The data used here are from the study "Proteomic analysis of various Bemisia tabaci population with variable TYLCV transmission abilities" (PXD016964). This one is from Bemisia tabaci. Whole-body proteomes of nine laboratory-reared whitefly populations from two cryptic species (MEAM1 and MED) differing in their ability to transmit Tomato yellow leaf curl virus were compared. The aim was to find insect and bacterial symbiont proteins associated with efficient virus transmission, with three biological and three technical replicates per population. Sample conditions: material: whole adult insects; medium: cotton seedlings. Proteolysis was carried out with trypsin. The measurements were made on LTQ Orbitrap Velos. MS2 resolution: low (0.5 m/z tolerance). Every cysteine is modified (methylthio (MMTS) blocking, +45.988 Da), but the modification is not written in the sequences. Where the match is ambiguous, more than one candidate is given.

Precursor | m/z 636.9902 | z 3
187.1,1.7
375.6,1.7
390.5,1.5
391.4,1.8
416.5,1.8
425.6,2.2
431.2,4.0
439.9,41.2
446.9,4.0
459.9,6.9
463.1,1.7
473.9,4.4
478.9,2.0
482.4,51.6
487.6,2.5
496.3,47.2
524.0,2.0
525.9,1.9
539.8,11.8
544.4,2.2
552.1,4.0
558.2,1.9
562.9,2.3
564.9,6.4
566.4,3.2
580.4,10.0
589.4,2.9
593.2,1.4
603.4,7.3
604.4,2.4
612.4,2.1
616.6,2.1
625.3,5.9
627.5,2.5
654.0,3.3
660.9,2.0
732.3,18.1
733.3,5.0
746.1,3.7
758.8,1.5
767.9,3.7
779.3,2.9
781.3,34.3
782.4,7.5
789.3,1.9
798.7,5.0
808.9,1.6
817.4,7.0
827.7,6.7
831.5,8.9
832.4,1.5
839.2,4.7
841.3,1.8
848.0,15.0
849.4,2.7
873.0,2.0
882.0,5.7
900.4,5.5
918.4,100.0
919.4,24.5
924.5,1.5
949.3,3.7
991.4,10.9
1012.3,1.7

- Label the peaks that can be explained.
    439.9 b8²⁺
  459.9 y8²⁺
  496.3 b9²⁺
  539.8 b10²⁺
  564.9 y10²⁺
  580.4 b11-H2O²⁺
  589.4 b11²⁺
  603.4 y5
  604.4 y5+i
  654.0 b12²⁺
  732.3 y6
  733.3 y6+i
  767.9 b14²⁺
  781.3 b7
  782.4 b7+i
  817.4 b15²⁺
  831.5 y7
  832.4 y7+i
  848.0 y15²⁺
  882.0 b16²⁺
  900.4 y8-H2O
  918.4 y8
  919.4 y8+i
  991.4 b9

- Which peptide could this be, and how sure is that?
    DVVSHENPISVEDLVEK | 0.99

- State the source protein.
  Troponin I (BEMITA_LOCUS4324, A0A9P0G4D5), residues 275 to 291.

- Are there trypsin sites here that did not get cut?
  Zero missed sites.

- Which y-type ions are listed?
  y5, y6, y7, y8, y10 and y15.

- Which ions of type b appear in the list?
  b7, b8, b9, b10, b11, b12, b14, b15 and b16.